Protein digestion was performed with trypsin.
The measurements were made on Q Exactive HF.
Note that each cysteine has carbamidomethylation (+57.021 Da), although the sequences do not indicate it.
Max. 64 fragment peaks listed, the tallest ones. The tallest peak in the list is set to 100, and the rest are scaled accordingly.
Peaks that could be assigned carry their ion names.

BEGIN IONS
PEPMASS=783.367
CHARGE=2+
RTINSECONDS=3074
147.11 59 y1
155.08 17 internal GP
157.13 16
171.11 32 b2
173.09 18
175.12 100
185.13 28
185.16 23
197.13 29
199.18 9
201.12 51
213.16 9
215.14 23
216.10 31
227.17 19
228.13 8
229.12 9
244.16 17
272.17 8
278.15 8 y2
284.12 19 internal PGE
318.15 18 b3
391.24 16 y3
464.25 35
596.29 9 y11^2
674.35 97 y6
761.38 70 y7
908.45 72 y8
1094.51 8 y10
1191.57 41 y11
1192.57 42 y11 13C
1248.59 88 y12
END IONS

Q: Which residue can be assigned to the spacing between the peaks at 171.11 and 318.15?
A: Gap 147.04: methionine (M) with oxidation, residue mass 147.04.

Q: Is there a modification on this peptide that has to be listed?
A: Yes, the following: oxidation on M3.

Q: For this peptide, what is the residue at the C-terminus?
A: Lysine, symbol K.

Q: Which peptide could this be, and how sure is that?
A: IGM(ox)GPGEFSPGELMK [very likely]

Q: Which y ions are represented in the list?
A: y1, y2, y3, y6, y7, y8, y10, y11 and y12.

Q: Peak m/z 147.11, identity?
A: The ion at m/z 147.11 is y1, corresponding to the last residue (K), charge 1+.

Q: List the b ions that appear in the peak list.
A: b2 and b3.